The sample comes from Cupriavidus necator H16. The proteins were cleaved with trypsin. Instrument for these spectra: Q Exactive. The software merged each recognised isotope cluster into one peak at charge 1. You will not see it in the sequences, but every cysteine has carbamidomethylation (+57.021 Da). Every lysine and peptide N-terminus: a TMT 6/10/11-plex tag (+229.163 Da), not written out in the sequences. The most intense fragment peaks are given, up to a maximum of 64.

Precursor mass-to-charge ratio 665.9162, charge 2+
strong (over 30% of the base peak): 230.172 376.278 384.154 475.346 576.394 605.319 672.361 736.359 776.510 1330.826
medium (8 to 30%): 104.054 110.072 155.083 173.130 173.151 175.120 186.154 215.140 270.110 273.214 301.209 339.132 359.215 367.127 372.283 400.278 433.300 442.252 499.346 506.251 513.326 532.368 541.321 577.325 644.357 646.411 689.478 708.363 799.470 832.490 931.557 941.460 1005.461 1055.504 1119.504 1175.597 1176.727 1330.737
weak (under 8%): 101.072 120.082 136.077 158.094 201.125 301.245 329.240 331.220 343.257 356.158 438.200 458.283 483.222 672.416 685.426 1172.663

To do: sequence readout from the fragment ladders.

The precursor is at m/z 665.9162, its charge is 2+, and its neutral mass is 1329.818 Da.

y series, C-terminal residue first, counted from water plus a proton (19.018):
y1 376.278: +357.260 = K(+229.16)
y2 433.300: +57.022 = G
y3 532.368: +99.068 = V
y4 646.411: +114.043 = N
y5 832.490: +186.079 = W
y6 931.557: +99.067 = V
Taking the last y ion from MH+ leaves 399.27 = a gap that could be A + V, or G + L/I, after taking off the terminal +229.16

b ions, from the N-terminus, starting at a proton (1.007):
b1 301.209: +300.202 = A with the terminal +229.16
b2 400.278: +99.069 = V
b3 499.346: +99.068 = V
b4 685.426: +186.080 = W
b5 799.470: +114.044 = N
What is left from the last b ion to MH+ less water: 513.34 = a gap that could be K(+229.16) + R

Peptide match AVVWNVGK; calc. mass 1329.817 Da.

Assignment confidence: secure
Peak identities: 230.172 whole tag | 273.214 a1 | 301.209 b1 | 372.283 a2 | 376.278 y1 | 400.278 b2 | 433.300 y2 | 499.346 b3 | 532.368 y3 | 646.411 y4 | 685.426 b4 | 799.470 b5 | 832.490 y5 | 931.557 y6 | 1330.826 precursor